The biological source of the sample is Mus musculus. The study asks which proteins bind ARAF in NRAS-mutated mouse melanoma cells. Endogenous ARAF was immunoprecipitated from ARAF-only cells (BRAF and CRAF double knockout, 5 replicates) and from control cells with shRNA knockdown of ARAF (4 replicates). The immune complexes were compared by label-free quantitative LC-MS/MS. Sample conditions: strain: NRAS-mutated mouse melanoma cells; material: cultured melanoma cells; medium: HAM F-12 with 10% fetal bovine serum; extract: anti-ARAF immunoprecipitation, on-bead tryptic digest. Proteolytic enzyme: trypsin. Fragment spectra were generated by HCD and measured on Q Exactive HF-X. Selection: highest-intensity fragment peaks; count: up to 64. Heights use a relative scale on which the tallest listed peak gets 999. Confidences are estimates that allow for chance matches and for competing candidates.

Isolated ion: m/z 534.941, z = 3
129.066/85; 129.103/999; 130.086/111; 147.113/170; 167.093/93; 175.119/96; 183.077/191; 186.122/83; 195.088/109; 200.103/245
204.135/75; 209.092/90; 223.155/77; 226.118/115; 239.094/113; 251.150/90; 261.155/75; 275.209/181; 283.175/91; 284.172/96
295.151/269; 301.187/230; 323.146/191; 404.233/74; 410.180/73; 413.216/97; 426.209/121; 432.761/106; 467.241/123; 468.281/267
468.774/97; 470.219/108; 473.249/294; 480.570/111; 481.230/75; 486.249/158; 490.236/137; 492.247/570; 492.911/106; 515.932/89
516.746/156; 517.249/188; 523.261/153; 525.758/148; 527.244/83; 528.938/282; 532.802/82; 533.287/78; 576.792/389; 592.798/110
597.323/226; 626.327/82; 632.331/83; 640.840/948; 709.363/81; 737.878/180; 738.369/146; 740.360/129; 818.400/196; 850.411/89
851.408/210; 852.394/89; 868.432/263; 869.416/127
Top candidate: GAGHSEEAPPRPNRK
Chance of being right: 99%
Lower-ranked matches: none close
Modified residues: none
Monoisotopic mass: 1601.8023 Da
Share of listed intensity explained: 41%
Cleavages seen: 9 of 14
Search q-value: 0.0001
Observed mass: 1601.801 Da
Stretches of unproven order: P9-R14
Peak assignments:
mz,ion
129.07,b2
129.10,y1-H2O
130.09,y1-NH3
147.11,y1
295.15,a4
323.15,b4
410.18,b5
432.76,y7(2+)
468.28,y8(2+)
473.25,y12(3+)
515.93,y14(3+)
528.94,precursor-H2O(3+)
532.80,y9(2+)
597.32,y10(2+)
632.33,y11-NH3(2+)
640.84,y11(2+)
709.36,y12(2+)
737.88,y13(2+)